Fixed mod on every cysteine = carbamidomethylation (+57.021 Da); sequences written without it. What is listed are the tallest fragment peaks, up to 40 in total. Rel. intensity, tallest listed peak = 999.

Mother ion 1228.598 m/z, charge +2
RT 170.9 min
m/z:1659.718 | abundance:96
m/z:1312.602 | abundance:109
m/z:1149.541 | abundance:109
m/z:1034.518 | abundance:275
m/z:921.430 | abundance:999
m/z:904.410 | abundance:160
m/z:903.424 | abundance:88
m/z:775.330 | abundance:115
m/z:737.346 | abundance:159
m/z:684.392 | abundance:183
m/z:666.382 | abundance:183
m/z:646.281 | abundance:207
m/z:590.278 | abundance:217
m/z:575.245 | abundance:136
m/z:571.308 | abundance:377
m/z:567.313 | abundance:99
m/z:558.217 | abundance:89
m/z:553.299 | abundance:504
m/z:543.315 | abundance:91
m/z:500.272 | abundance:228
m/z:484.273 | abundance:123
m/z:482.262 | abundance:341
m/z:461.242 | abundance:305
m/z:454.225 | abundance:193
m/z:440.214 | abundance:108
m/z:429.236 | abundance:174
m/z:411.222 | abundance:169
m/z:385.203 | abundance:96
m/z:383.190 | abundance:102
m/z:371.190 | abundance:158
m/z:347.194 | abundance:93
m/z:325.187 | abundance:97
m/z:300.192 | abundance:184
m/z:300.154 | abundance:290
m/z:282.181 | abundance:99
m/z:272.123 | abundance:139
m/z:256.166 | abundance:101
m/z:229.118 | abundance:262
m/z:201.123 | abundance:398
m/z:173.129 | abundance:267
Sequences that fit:
1) SIVEAALLDTMYDLPSFENAEK: 0.99
PTMs: none
Share of listed intensity explained: 84%
Bonds covered: 14 of 21
From protein: ATP-dependent Clp protease ATP-binding subunit ClpX (clpX, B4EU54)
Protein positions: 374-395
Measured neutral mass: 2455.181 Da
Marked peaks: 921.430: y8, 553.299: b6-H2O, 201.123: b2, 571.308: b6, 482.262: b5-H2O, 300.154: VEA internal, 1034.518: y9, 173.129: a2, 229.118: VE internal, 500.272: b5, 590.278: y5, 646.281: PSFENA internal, 300.192: b3, 666.382: b7-H2O, 684.392: b7, 429.236: b4, 411.222: b4-H2O, 904.410: y8-NH3, 737.346: y6, 371.190: VEAA internal, 272.123: EAA internal, 575.245: PSFEN internal, 1149.541: y10, 1312.602: y11, 256.166: AAL internal, 282.181: b3-H2O, 1659.718: y14, 347.194: y3, 543.315: a6, 903.424: y8-H2O

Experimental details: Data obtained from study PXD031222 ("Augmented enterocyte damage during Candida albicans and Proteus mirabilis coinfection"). Species listed for the study: Candida albicans and Proteus mirabilis HI4320. Experimental condition: strain: HI4320; medium: KBM cell culture medium; treatment: none (unconditioned medium); time: 5 h. Peptides were generated by digestion with trypsin. Which instrument? Q Exactive HF.